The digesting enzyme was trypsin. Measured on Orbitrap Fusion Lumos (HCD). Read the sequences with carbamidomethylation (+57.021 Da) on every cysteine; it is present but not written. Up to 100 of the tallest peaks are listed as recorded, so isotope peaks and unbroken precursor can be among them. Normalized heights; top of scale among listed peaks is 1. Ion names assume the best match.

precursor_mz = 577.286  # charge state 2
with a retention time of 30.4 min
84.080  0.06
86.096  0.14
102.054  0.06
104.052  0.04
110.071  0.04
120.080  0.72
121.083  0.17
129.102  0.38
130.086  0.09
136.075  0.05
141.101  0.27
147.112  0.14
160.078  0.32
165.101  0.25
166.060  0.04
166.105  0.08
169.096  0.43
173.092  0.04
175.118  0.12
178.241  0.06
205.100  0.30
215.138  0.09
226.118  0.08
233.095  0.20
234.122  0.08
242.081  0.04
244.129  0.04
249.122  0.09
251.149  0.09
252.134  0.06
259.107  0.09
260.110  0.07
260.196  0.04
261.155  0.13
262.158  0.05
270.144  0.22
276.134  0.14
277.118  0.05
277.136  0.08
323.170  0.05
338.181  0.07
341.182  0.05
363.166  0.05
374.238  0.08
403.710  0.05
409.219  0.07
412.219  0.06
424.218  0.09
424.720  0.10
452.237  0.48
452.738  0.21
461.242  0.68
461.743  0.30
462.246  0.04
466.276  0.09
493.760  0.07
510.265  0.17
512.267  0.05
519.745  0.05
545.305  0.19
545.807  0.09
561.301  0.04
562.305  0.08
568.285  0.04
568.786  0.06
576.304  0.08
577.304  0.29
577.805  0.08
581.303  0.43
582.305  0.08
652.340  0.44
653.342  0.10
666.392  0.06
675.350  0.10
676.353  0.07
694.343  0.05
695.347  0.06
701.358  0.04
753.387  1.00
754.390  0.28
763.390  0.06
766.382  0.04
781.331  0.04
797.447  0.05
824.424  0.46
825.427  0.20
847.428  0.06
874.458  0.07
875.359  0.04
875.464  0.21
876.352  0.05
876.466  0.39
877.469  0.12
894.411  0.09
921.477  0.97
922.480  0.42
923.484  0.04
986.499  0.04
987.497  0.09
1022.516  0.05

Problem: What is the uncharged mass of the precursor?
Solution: 1152.557 Da, where the mass equals 2 times (m/z − 1.00728).

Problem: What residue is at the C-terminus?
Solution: It is arginine (R).

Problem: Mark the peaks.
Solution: 175.12: y_1 +R, 409.22: y_3 +SF, 510.27: y_4 +T, 581.30: y_5 +A, 652.34: y_6 +A, 753.39: y_7 +T, 824.42: y_8 +A, 921.48: y_9 +P, 461.24: y_9++, 1022.52: y_10 +T, 233.10: b_2 +MT, 403.71: y_8-H2O++, 452.24: y_9-H2O++, 205.10: a_2, 568.29: precursor-H2O++, 141.10: internal PA-CO, 169.10: internal PA, 173.09: internal AT, 226.12: internal ATA-H2O, 244.13: internal ATA, 252.13: internal TPA-H2O, 270.14: internal TPA, 341.18: internal PATA, 412.22: internal PATAA, 104.05: immonium M, 120.08: immonium F, 121.08: immonium F iso1, 452.74: y_9-H2O++ iso1, 461.74: y_9++ iso1, 462.25: y_9++ iso2, 582.31: y_5 iso1, 653.34: y_6 iso1, 754.39: y_7 iso1, 825.43: y_8 iso1, 922.48: y_9 iso1, 923.48: y_9 iso2

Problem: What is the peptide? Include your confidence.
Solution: MTPATAATSFR
Probability: 0.99
Not ruled out: none found

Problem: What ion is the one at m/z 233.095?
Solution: The peak at m/z 233.095 is b_2: the first 2 residues (MT), charge 1+.